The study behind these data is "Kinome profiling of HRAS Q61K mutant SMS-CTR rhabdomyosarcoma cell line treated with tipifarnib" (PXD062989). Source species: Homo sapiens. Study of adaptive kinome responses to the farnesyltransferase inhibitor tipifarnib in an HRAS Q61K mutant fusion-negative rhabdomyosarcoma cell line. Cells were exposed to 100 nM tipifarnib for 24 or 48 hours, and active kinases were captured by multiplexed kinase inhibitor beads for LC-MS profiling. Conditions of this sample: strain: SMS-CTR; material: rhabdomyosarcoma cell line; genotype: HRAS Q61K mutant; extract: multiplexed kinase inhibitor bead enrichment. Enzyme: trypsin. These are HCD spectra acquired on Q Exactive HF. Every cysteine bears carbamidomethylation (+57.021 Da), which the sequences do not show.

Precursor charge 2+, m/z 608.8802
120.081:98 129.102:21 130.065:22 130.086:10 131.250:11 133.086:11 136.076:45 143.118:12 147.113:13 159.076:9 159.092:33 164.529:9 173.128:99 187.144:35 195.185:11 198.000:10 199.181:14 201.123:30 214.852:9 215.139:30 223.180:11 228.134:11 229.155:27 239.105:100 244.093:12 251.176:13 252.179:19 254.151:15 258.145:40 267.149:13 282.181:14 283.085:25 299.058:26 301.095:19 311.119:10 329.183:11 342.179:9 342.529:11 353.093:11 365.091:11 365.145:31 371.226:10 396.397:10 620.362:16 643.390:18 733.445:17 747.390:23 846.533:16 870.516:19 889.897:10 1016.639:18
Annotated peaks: 147.113 is y1, 620.362 is y6, 733.445 is y7, 846.533 is y8, 1016.639 is y10, 201.123 is b2, 258.145 is b3, 371.226 is b4, 129.102 is y1-H2O, 130.086 is y1-NH3, 173.128 is a2
First choice: TVGILITTIASK
Confidence in the match: very high, 99%
Modifications: none; Calculated mass: 1215.7438 Da; Precursor mass error: +1.6 ppm; Share of listed intensity explained: 26%; Bond coverage: 6 of 11; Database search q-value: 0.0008; From protein: Transportin-1 (TNPO1, Q92973); Species: Homo sapiens